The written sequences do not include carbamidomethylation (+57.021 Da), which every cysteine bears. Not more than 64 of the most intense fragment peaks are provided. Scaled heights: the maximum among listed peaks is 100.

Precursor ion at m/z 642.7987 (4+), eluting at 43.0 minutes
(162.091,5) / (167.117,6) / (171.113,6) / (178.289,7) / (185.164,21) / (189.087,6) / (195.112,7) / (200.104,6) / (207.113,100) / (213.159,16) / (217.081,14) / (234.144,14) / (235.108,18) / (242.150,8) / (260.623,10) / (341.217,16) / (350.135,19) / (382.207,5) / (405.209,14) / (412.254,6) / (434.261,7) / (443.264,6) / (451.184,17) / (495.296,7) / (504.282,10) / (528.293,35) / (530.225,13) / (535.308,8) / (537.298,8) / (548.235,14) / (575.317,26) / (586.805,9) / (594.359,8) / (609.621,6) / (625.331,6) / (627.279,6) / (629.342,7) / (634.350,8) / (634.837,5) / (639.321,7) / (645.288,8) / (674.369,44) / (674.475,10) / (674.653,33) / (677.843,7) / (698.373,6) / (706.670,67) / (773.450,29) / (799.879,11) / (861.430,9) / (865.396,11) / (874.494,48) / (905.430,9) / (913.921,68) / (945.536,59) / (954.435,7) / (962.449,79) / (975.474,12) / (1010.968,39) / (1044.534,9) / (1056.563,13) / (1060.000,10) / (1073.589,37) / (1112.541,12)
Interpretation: SFDTPPPPMDEK[GG]HNYYTSISK 99%
Chemical formula: C114H166N28O38S
Monoisotopic mass: 2567.1639 Da
Mass error: +0.7 ppm
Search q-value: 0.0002
Protein: Phosphoglycerate mutase 2 (Pgam2, O70250)
Protein positions: 118-138
Protein's organism: Mus musculus
Peak identities:
mz,ion
234.144,y2
434.261,y4
535.308,y5
698.373,y6
861.430,y7
975.474,y8
1112.541,y9
677.843,y10^2
799.879,y12^2
865.396,y13^2
913.921,y14^2
609.621,y14^3
962.449,y15^2
1010.968,y16^2
706.670,y17^3
235.108,b2
350.135,b3
451.184,b4
548.235,b5
645.288,b6
530.225,b5-H2O
627.279,b6-H2O
207.113,a2
167.117,internal-PP-CO
189.087,internal-TS
195.112,internal-PP
217.081,internal-DT
Probably co-isolated: VLQATVVAVGSGGK (2+, m/z 643.38): b2 213.159, b3 341.217, y5 405.209, b4 412.254, y7 575.317, y9 773.450, y10 874.494, y11 945.536, y12 1073.589

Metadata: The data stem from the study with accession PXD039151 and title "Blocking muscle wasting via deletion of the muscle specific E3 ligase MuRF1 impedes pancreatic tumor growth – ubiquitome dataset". Source species: Mus musculus. The protease here was trypsin. Mass spectrometer: Orbitrap Fusion Lumos. Fragmentation method: HCD.